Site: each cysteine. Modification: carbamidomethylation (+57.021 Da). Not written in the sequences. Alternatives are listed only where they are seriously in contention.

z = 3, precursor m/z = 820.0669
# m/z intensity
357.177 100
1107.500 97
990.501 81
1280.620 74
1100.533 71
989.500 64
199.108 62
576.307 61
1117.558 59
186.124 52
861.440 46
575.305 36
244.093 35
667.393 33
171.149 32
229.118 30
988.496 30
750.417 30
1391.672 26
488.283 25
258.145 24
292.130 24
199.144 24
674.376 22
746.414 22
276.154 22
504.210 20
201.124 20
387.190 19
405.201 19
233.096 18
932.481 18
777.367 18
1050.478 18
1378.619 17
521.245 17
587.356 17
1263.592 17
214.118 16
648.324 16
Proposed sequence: VVVGEHNLSQN[Deamidated]DGTEQYVNVQK
How sure: unlikely, 30%
Lower-ranked matches: VVVGEHN[Deamidated]LSQNDGTEQYVNVQK, unlikely, 15%; VVVGEHNLSQ[Deamidated]NDGTEQYVNVQK, unlikely, 10%; another sequence or form, possible, 45%
These differ only in where the modification sits.
Precursor neutral mass: 2457.179 Da
Fragment annotation for the first candidate:
y(4)+	488.28
y(5)+	587.36
y(6)+	750.42
y(11)+	1280.62
b(2)+	199.14
y(2)-NH3+	258.15
y(7)-NH3+	861.44
y(8)-H2O+	989.50
y(8)-NH3+	990.50
y(11)-NH3+	1263.59
y(12)-NH3+	1378.62
a(2)+	171.15

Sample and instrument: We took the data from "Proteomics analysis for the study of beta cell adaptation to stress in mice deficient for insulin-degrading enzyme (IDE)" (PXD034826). Material from Mus musculus was analysed. Experimental condition: strain: NOD; material: pancreatic islets. Cleaved with trypsin. Recorded on timsTOF. The peak lists were processed by MaxQuant, which moves fragments of known charge to their 1+ m/z.